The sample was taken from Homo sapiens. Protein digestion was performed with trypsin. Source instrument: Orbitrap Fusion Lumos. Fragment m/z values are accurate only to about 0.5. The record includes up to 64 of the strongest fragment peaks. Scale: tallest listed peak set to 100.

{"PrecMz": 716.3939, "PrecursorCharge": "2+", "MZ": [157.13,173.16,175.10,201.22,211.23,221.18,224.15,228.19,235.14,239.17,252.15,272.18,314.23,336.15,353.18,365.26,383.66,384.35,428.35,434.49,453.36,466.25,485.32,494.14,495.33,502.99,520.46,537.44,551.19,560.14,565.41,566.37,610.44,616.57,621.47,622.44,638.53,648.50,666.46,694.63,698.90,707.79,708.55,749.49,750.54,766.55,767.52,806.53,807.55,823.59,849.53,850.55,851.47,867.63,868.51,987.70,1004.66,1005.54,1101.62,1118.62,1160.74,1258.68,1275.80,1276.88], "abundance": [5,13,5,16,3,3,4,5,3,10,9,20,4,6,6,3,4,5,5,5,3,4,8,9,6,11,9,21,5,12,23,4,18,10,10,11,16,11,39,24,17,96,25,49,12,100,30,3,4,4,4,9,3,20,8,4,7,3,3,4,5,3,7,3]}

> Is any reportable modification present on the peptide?
No reportable modification.

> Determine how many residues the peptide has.
It has 13 residues.

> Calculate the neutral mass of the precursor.
M = (m/z − 1.00728) × 2 = 1430.773 Da.

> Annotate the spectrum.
[(175.10, "y1"), (272.18, "y2"), (485.32, "y4"), (766.55, "y7"), (867.63, "y8"), (434.49, "y8(2+)"), (1118.62, "y10"), (560.14, "y10(2+)"), (616.57, "y11(2+)"), (201.22, "b2"), (314.23, "b3"), (565.41, "b5"), (666.46, "b6"), (1160.74, "b11"), (157.13, "y1-18"), (749.49, "y7-17"), (849.53, "y8-18"), (850.55, "y8-17"), (1101.62, "y10-17"), (648.50, "b6-18"), (173.16, "a2"), (537.44, "a5"), (502.99, "y9(2+) or b10(2+)"), (707.79, "precursor-18(2+)"), (566.37, "b5+i"), (750.54, "y7-17+i"), (767.52, "y7+i"), (851.47, "y8-17+i"), (868.51, "y8+i")]

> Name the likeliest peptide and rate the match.
SLLNHTPPSGRPR (prob. 0.99)

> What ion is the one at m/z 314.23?
That peak, m/z 314.23, is b3: the first 3 residues (SLL), charge 1+.

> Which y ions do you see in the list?
y1, y2, y4, y7, y8, y10 and y11.

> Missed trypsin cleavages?
Missed sites: 0.